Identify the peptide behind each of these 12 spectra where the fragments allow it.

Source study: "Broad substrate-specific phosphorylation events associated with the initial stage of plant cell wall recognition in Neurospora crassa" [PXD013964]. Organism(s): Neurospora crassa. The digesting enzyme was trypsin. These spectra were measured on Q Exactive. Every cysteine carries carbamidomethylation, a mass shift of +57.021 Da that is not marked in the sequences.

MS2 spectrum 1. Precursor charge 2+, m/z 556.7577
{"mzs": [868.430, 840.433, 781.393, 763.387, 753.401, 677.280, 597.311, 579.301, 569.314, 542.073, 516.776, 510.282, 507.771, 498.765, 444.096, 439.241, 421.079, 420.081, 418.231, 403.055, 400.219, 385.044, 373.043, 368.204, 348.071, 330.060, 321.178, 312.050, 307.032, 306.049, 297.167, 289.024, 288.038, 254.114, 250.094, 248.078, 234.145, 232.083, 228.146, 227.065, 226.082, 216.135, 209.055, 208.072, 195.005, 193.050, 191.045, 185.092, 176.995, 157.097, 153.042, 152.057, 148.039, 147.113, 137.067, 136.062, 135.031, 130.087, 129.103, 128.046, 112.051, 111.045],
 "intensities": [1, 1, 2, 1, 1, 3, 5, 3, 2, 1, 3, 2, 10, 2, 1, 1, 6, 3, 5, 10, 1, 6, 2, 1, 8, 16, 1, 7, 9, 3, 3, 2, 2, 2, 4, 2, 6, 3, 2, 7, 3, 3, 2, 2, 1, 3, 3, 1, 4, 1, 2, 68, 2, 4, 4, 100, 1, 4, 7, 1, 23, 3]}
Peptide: RAS[Phospho]AAASPSSK
How sure: highly likely, 85%
Modified residues: phosphorylation on S3
Intensity explained: 16%
Neutral mass: 1111.501 Da
Labelled peaks:
507.771  precursor-H3PO4^2
129.103  y1-H2O
234.145  y2
597.311  b7-H3PO4
418.231  y4
147.113  y1
130.087  y1-NH3
677.280  b7-H2O
216.135  y2-H2O
297.167  b3-H3PO4
510.282  b6-H3PO4
228.146  b2
781.393  b9-H3PO4
868.430  b10-H3PO4
368.204  b4-H3PO4
321.178  y3
400.219  y4-H2O
439.241  b5-H3PO4

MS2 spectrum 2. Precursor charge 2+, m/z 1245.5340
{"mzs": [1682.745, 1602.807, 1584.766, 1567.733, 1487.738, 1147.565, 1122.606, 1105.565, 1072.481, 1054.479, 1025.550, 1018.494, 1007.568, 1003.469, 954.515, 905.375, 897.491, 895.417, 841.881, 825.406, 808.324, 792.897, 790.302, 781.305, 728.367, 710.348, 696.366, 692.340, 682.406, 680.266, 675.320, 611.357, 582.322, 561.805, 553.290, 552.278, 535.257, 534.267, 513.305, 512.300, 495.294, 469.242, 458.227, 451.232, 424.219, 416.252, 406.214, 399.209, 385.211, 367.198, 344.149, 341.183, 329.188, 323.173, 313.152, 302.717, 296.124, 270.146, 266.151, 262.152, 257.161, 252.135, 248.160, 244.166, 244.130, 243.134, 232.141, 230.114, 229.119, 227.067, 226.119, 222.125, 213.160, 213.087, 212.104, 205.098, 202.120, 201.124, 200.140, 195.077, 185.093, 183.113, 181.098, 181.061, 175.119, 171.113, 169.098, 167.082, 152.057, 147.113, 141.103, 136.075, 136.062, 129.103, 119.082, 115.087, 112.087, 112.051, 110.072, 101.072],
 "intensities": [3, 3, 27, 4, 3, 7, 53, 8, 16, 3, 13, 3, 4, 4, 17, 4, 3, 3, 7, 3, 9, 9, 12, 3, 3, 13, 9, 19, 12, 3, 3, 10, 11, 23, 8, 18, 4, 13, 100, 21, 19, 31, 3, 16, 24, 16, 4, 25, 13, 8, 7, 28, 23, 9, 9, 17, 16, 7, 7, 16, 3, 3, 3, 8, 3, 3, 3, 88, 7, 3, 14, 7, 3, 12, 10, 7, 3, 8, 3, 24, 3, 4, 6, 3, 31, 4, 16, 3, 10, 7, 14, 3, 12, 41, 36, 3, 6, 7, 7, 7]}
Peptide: AST[Phospho]PDKQPPSSFMLENS[Phospho]PPATK
How sure: about even, 50%
Next best: AS[Phospho]TPDKQPPSSFMLENS[Phospho]PPATK (about even, 40%)
These differ only in where the modification sits.
Neutral mass: 2489.053 Da
Labelled peaks for the leading candidate:
513.305  y5
129.103  y1-H2O
469.242  internal-PDKQ
341.183  internal-PDK
1584.766  y15-H3PO4
495.294  y5-H2O
416.252  y4
710.348  b7-H3PO4
790.302  b7-H2O
582.322  y6-H3PO4
323.173  internal-QPP
696.366  y7-H3PO4
808.324  b7
792.897  y15-H3PO4^2
367.198  internal-PPAT
266.151  internal-PPA
841.881  y15^2
270.146  internal-PAT
101.072  imm(Q)
147.113  y1
905.375  b8
248.160  y2
1682.745  y15
1487.738  y14-H3PO4
252.135  internal-PAT-H2O
680.266  b6
825.406  y8-H3PO4

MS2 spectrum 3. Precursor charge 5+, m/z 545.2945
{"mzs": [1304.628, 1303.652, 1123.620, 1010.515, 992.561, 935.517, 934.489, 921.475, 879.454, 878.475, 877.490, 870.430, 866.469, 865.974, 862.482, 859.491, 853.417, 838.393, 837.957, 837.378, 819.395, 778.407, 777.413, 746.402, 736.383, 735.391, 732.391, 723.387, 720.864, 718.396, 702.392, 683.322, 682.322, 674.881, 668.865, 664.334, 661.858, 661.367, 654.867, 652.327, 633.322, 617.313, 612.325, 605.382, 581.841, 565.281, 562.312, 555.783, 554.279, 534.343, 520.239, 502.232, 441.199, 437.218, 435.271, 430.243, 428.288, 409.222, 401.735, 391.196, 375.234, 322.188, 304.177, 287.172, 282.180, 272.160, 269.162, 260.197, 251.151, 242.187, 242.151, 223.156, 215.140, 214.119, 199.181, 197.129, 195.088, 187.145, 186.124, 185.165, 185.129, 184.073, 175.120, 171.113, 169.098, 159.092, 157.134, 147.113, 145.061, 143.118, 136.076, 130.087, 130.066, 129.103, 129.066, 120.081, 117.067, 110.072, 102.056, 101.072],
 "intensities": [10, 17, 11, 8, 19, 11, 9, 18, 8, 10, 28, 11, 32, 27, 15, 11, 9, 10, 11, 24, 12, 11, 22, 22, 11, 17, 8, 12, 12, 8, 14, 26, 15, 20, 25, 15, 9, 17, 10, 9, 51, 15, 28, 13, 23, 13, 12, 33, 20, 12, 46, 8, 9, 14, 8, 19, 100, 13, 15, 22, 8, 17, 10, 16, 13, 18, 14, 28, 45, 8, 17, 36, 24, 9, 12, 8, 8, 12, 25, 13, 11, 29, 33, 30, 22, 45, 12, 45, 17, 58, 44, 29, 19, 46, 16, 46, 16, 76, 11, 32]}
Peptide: GAIGSGIADLHGPLDWGLGHVRDPALK
How sure: highly likely, 90%
Modified residues: none
Intensity explained: 31%
Neutral mass: 2721.436 Da
Labelled peaks:
428.288  y4
110.072  imm(H)
129.103  y1-H2O
159.092  imm(W)
147.113  y1
866.469  y16^2 isotope
101.072  a2
130.087  y1-NH3
260.197  y2
865.974  y16^2
581.841  y11^2
674.881  y12^2
992.561  y9
272.160  y5^2
242.151  b3
129.066  b2
437.218  internal-ADLH
282.180  internal-PAL
723.387  y13-H2O^2
934.489  y17^2
732.391  y13^2
242.187  y2-H2O

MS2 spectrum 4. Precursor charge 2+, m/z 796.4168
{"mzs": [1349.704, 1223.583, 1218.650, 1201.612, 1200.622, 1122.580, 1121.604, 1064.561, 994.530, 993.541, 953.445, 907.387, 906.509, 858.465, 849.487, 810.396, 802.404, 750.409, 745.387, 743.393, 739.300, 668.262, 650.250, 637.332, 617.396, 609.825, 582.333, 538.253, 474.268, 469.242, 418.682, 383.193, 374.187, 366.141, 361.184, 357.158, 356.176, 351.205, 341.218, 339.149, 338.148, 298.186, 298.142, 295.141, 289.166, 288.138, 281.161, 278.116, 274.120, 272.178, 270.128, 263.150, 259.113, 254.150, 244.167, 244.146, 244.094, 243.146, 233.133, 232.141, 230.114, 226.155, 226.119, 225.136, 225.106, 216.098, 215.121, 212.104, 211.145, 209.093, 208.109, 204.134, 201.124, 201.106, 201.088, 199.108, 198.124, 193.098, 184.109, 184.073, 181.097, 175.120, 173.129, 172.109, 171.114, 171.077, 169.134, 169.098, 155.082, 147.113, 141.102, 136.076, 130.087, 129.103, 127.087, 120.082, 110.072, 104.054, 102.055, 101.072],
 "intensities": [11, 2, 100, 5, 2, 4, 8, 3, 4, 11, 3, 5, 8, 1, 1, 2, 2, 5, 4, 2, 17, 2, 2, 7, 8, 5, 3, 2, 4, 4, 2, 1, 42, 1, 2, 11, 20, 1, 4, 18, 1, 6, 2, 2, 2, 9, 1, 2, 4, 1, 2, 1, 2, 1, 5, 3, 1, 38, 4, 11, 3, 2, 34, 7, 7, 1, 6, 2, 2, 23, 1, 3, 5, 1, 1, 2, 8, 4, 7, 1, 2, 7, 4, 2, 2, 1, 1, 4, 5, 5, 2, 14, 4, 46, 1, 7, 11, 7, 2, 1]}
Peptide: NKMPGASGVLYLEGR
How sure: almost certain, 99%
Modified residues: none
Intensity explained: 54%
Neutral mass: 1590.819 Da
Labelled peaks:
1218.650  y12
374.187  b3
243.146  b2
226.119  b2-NH3
356.176  b3-H2O
136.076  imm(Y)
357.158  b3-NH3
993.541  y9
232.141  y2
1349.704  y13
1121.604  y11
906.509  y8
175.120  y1
637.332  y5
104.054  imm(M)
225.136  b2-H2O
750.409  y6
155.082  internal-PG
1201.612  y12-NH3
609.825  y12^2
469.242  internal-PGASGV
474.268  y4
361.184  y3
102.055  imm(E)
216.098  internal-GAS
127.087  internal-PG-CO
849.487  y7

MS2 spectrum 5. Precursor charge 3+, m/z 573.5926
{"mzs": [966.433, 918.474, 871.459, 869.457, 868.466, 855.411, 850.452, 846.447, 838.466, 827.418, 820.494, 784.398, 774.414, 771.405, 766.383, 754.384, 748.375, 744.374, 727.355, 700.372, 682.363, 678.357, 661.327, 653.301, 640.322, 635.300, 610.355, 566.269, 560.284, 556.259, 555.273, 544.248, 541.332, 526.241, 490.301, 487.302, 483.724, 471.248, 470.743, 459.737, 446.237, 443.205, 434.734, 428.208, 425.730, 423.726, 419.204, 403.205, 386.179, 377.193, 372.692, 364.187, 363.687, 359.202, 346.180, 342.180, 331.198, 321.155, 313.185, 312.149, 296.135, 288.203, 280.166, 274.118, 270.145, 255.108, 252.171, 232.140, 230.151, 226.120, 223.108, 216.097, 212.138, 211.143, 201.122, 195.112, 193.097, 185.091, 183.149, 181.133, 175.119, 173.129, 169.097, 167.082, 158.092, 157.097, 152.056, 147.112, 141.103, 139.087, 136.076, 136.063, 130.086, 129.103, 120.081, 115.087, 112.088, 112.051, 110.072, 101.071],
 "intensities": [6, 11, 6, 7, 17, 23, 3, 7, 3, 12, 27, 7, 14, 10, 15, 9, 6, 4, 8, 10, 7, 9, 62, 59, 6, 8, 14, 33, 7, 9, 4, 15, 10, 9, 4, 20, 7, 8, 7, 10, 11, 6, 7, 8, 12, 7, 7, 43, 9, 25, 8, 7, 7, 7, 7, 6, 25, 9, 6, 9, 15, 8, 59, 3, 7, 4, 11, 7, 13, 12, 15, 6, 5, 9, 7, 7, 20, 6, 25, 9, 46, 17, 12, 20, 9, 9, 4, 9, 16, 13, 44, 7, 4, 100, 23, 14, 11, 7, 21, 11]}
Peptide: GYRPPS[Phospho]SQISYGGNR
How sure: about even, 55%
Next best: GYRPPSS[Phospho]QISYGGNR (about even, 45%)
These differ only in where the modification sits.
Neutral mass: 1717.756 Da
Labelled peaks for the leading candidate:
653.301  y6
175.119  y1
136.076  imm(Y)
403.205  y4
566.269  y5
377.193  b3
855.411  b8-H3PO4
193.097  a2
766.383  y7
112.088  imm(R-NH3)
101.071  imm(Q)
158.092  y1-NH3
386.179  y4-NH3
727.355  b7-H3PO4
428.208  b8-H3PO4^2
364.187  internal-ISY
346.180  y3
640.322  b6-H3PO4
748.375  y7-H2O

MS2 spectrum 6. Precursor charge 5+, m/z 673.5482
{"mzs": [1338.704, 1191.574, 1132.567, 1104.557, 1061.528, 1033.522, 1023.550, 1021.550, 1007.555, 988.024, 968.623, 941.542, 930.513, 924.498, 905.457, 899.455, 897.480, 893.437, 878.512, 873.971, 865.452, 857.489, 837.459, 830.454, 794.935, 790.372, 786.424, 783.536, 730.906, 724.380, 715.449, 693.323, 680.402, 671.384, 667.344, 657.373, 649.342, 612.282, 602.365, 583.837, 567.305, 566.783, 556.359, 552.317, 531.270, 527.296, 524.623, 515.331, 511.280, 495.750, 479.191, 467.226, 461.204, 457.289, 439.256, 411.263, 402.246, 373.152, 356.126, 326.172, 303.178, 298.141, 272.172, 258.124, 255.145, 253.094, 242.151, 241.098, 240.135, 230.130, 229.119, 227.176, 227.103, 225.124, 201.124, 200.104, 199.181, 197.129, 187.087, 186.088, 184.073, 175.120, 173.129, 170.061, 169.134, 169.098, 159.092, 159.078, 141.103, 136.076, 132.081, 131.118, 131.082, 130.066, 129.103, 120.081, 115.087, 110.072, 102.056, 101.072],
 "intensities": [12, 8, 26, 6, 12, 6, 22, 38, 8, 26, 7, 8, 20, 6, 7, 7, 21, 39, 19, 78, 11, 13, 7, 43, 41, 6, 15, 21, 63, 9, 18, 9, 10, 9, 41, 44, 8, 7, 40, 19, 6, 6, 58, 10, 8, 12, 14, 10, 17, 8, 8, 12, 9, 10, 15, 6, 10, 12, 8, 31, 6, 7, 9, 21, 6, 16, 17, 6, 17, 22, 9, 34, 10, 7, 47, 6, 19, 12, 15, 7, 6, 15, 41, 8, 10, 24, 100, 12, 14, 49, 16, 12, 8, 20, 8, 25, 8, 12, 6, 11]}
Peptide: SLTLHDPEPAAWADLSAQFFLRPEDVGKPR
How sure: almost certain, 99%
Modified residues: none
Intensity explained: 63%
Neutral mass: 3362.705 Da
Labelled peaks:
159.092  imm(W)
873.971  y15^2
730.906  y12^2
556.359  y5
201.124  b2
657.373  y11^2
830.454  y14^2
173.129  a2
794.935  y13^2
667.344  b6
893.437  b8
1132.567  b11
988.024  y17^2
120.081  imm(F)
169.098  internal-PA
1023.550  y18^2
230.130  internal-AW-CO
258.124  internal-AW
897.480  y8
930.513  y16^2
583.837  y10^2
240.135  internal-PAA
253.094  internal-HD
175.120  y1
786.424  y13-NH3^2
141.103  internal-PA-CO
1061.528  b10
467.226  internal-TLHD
527.296  y9^2
159.078  internal-SA
373.152  internal-WAD
110.072  imm(H)
865.452  y15-NH3^2
101.072  imm(Q)
552.317  b5
457.289  y4
227.103  internal-PE
671.384  y6
272.172  y2
229.119  internal-DL
495.750  b9^2
479.191  internal-HDPE
531.270  b10^2
131.082  internal-SA-CO
612.282  internal-PAAWAD
298.141  internal-EPA
255.145  y2-NH3
566.783  b11^2
200.104  internal-AQ
102.056  imm(E)

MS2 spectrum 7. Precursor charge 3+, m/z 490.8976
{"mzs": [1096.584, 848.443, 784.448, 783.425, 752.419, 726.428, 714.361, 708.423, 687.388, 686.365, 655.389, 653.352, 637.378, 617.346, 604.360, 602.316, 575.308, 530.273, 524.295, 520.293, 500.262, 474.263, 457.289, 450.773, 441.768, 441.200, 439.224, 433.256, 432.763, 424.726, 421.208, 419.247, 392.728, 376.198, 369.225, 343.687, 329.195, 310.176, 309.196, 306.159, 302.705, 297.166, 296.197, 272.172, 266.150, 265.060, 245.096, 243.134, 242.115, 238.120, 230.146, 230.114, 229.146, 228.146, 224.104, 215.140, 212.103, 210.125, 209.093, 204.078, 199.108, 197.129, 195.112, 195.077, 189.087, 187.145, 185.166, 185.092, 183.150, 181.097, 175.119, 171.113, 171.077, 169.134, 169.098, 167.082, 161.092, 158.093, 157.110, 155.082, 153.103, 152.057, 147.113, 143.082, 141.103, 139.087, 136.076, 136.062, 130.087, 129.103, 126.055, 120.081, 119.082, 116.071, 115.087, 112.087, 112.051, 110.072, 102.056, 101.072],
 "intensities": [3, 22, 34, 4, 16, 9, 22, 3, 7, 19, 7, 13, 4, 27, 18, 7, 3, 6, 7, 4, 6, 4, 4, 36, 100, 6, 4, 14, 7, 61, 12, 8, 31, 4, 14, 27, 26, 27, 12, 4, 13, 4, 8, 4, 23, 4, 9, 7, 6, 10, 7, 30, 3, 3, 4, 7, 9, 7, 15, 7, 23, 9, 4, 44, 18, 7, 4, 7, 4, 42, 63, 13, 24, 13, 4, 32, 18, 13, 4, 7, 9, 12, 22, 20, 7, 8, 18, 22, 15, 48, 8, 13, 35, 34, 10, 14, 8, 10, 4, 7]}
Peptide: STAS[Phospho]PVPM[Oxidation]FKPGR
How sure: highly likely, 90%
Next best: S[Phospho]TASPVPM[Oxidation]FKPGR (less likely, 5%)
These differ only in where the modification sits.
Modified residues: phosphorylation on S4 and oxidation on M8
Intensity explained: 25%
Neutral mass: 1469.671 Da
Labelled peaks for the leading candidate:
175.119  y1
424.726  y7^2
784.448  y7-CH4SO
392.728  y7-CH4SO^2
329.195  y3
171.077  b2-H2O
848.443  y7
161.092  a2
189.087  b2
604.360  y5
112.087  imm(R-NH3)
120.081  imm(F)
158.093  y1-NH3
242.115  b3-H2O
157.110  y1-H2O
376.198  y6^2
474.263  y8^2
457.289  y4
229.146  y4^2

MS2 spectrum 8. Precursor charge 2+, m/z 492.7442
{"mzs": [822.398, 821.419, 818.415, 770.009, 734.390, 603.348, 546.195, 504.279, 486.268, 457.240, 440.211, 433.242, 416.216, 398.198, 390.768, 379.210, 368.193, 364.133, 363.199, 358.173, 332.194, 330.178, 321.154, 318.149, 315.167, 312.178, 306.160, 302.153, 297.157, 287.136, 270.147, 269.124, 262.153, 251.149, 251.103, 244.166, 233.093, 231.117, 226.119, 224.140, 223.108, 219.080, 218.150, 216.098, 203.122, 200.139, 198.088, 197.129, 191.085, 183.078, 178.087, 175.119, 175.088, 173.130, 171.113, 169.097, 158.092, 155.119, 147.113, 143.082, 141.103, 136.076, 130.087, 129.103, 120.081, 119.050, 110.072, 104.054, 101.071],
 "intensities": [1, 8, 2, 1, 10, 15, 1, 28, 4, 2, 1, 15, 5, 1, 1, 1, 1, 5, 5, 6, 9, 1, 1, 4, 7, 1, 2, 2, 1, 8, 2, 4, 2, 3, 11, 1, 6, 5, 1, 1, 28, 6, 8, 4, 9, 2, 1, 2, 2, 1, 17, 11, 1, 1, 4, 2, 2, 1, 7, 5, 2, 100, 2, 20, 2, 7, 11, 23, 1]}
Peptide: YSMVATNAK
How sure: almost certain, 99%
Modified residues: none
Intensity explained: 79%
Neutral mass: 983.474 Da
Labelled peaks:
136.076  imm(Y)
504.279  y5
223.108  a2
104.054  imm(M)
129.103  y1-H2O
603.348  y6
433.242  y4
251.103  b2
734.390  y7
203.122  internal-MV-CO
332.194  y3
287.136  internal-ATN
821.419  y8
218.150  y2
147.113  y1
315.167  y3-NH3
358.173  internal-ATNA
219.080  internal-SM
233.093  b2-H2O
231.117  internal-MV
364.133  b3-H2O
416.216  y4-NH3
486.268  y5-H2O
269.124  internal-ATN-H2O
318.149  internal-SMV
216.098  internal-TN
171.113  internal-VA
191.085  internal-SM-CO
130.087  y1-NH3
302.153  internal-MVA
200.139  y2-H2O
198.088  internal-TN-H2O

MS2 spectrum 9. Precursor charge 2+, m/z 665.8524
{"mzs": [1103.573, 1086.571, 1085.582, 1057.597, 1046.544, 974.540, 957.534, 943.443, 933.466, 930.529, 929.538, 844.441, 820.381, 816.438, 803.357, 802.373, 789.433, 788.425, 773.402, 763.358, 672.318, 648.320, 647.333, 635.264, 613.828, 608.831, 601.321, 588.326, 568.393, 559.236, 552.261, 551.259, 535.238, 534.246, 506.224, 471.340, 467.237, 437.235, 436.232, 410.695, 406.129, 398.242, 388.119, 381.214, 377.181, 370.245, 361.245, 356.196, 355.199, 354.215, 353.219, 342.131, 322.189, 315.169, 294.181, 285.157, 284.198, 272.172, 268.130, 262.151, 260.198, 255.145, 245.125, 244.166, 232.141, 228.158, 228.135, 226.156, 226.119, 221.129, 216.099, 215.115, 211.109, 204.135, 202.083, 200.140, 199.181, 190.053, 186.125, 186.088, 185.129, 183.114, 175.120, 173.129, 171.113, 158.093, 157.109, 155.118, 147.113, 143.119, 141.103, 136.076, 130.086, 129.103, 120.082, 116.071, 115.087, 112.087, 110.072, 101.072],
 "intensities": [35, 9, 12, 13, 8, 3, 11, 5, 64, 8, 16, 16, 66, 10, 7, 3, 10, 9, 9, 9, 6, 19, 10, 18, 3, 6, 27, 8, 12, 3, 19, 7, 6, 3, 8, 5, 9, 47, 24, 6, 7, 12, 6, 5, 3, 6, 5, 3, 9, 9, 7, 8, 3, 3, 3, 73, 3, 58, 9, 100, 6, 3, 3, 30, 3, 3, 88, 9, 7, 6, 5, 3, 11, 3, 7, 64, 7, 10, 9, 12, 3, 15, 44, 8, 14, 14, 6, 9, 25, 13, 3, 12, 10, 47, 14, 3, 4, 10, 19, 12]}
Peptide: NLGILGKEEDSR
How sure: almost certain, 99%
Modified residues: none
Intensity explained: 49%
Neutral mass: 1329.690 Da
Labelled peaks:
262.151  y2
228.135  b2
285.157  b3
820.381  y7
200.140  a2
933.466  y8
175.120  y1
1103.573  y10
635.264  y5
158.093  y1-NH3
171.113  internal-LG
143.119  internal-LG-CO
398.242  b4
211.109  b2-NH3
112.087  imm(R-NH3)
467.237  y8^2
186.125  internal-GK
268.130  b3-NH3
763.358  y6
1046.544  y9
506.224  y4
803.357  y7-NH3
370.245  a4
410.695  y7^2
157.109  y1-H2O
608.831  y11^2
381.214  b4-NH3
315.169  internal-GKE
377.181  y3
284.198  internal-LGI
802.373  y7-H2O
245.125  y2-NH3

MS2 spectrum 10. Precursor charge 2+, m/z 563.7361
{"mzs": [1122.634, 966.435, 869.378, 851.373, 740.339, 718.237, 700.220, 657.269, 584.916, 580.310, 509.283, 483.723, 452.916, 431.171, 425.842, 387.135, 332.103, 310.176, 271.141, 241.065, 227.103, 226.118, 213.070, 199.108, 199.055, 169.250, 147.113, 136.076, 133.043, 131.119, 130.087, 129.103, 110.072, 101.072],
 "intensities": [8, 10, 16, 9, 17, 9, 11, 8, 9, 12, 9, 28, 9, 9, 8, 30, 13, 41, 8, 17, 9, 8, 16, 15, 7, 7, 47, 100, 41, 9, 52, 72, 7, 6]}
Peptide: CPECGNVYK
How sure: almost certain, 99%
Modified residues: only the fixed ones
Intensity explained: 82%
Neutral mass: 1125.458 Da
Labelled peaks:
136.076  imm(Y)
129.103  y1-H2O
130.087  y1-NH3
147.113  y1
310.176  y2
133.043  a1
387.135  b3
483.723  y8^2
740.339  y6
869.378  y7
199.108  internal-PE-CO
332.103  internal-CGN
580.310  y5
700.220  b6-H2O
966.435  y8
227.103  internal-PE
431.171  internal-CGNV
718.237  b6
851.373  y7-H2O
271.141  internal-GNV
657.269  internal-PECGNV

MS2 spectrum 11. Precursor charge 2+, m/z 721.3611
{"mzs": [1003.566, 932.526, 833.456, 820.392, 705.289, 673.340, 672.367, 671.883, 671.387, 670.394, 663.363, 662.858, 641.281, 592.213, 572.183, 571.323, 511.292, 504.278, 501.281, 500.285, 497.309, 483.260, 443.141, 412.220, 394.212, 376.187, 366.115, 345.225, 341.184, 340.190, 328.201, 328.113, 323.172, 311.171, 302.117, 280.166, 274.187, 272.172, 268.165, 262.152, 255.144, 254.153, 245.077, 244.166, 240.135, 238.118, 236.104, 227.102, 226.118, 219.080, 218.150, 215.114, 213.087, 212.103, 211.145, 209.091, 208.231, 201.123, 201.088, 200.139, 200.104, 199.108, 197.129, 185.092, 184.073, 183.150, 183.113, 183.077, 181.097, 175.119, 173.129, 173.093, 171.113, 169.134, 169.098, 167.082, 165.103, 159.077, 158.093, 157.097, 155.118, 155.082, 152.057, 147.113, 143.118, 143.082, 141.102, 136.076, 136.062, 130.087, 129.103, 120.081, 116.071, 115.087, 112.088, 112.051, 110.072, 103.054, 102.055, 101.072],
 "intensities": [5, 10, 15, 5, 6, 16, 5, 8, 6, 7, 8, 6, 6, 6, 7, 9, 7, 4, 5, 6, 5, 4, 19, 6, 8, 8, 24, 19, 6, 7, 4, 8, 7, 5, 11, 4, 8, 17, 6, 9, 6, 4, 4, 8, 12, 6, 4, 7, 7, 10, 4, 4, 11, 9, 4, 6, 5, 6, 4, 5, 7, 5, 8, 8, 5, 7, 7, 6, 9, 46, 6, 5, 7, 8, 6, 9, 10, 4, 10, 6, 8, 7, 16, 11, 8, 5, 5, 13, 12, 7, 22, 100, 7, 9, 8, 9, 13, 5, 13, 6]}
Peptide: S[Phospho]IGTAVYVAPEVR
How sure: about even, 60%
Next best: SIGT[Phospho]AVYVAPEVR (about even, 40%)
These differ only in where the modification sits.
Neutral mass: 1440.708 Da
Labelled peaks for the leading candidate:
175.119  y1
833.456  y7
102.055  imm(E)
136.076  imm(Y)
240.135  b3-H3PO4
158.093  y1-NH3
932.526  y8
571.323  y5
274.187  y2
112.088  imm(R-NH3)
511.292  b6-H3PO4
670.394  y6
183.113  b2-H3PO4
500.285  y4
412.220  b5-H3PO4
341.184  b4-H3PO4
672.367  precursor-H3PO4^2
1003.566  y9
483.260  y4-NH3

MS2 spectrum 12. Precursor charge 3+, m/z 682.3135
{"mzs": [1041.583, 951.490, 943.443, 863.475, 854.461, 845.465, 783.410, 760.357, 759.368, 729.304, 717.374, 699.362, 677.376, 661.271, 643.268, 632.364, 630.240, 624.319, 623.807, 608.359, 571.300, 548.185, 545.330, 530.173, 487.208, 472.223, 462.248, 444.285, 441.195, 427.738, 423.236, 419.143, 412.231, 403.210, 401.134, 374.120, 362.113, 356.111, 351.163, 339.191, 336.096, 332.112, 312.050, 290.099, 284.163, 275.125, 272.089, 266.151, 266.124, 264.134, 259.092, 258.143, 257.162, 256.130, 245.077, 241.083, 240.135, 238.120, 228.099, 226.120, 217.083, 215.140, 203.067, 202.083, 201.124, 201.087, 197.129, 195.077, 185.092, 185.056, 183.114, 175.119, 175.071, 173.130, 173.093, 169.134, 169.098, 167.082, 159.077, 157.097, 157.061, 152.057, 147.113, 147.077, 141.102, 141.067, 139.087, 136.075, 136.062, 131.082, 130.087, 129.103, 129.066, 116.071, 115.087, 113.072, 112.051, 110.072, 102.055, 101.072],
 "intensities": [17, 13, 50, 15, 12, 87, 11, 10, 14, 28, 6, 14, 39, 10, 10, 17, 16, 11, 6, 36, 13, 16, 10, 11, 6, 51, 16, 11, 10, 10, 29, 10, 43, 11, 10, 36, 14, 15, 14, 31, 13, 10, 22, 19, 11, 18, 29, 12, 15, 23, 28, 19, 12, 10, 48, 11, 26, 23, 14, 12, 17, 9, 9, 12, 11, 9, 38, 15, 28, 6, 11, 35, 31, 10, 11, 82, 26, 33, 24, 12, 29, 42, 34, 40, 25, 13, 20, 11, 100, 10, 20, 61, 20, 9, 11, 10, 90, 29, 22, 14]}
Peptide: SSDEELSASPVPAS[Phospho]PVHQK
How sure: almost certain, 99%
Modified residues: phosphorylation on S14
Intensity explained: 43%
Neutral mass: 2043.919 Da
Labelled peaks:
845.465  y8-H3PO4
129.103  y1-H2O
472.223  y8^2
943.443  y8
412.231  y3
147.077  a2
677.376  y6-H3PO4
608.359  y5
374.120  internal-DEE
147.113  y1
339.191  y6-H3PO4^2
175.071  b2
272.089  b3-H2O
423.236  y8-H3PO4^2
110.072  imm(H)
157.061  b2-H2O
238.120  internal-ASP-H2O
102.055  imm(E)
130.087  y1-NH3
258.143  y2-NH3
290.099  b3
1041.583  y10-H3PO4
548.185  b5
462.248  internal-PVHQ
356.111  internal-DEE-H2O
101.072  imm(Q)
336.096  internal-PAS[Phospho]
266.151  internal-SPV-H2O
257.162  y2-H2O
530.173  b5-H2O
284.163  internal-SPV
419.143  b4
332.112  internal-SDE
661.271  b6
401.134  b4-H2O
256.130  internal-ASP
487.208  internal-DEEL